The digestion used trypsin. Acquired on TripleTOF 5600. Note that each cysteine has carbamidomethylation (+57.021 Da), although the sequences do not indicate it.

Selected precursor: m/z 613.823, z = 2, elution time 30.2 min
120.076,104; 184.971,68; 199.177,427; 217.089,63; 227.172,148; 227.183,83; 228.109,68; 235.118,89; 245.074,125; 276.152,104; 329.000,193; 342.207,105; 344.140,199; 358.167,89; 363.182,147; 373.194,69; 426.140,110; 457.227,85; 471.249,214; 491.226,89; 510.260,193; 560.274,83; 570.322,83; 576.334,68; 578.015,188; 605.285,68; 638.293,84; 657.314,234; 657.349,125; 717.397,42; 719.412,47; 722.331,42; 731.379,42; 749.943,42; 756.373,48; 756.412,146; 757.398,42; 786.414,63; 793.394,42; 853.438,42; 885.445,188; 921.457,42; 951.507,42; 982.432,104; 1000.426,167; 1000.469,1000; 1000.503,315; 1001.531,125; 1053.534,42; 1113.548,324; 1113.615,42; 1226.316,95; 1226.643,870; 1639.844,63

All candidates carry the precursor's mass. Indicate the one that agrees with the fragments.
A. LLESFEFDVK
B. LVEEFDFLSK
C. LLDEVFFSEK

LLDEVFFSEK, labeled C.

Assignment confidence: high, 99%
Fragment ions: 276.152 y2, 363.182 y3, 510.260 y4, 657.314 y5, 756.412 y6, 885.445 y7, 1000.469 y8, 1113.548 y9, 227.172 b2, 342.207 b3, 471.249 b4, 570.322 b5, 717.397 b6, 951.507 b8, 982.432 y8-H2O, 199.177 a2, 1226.643 precursor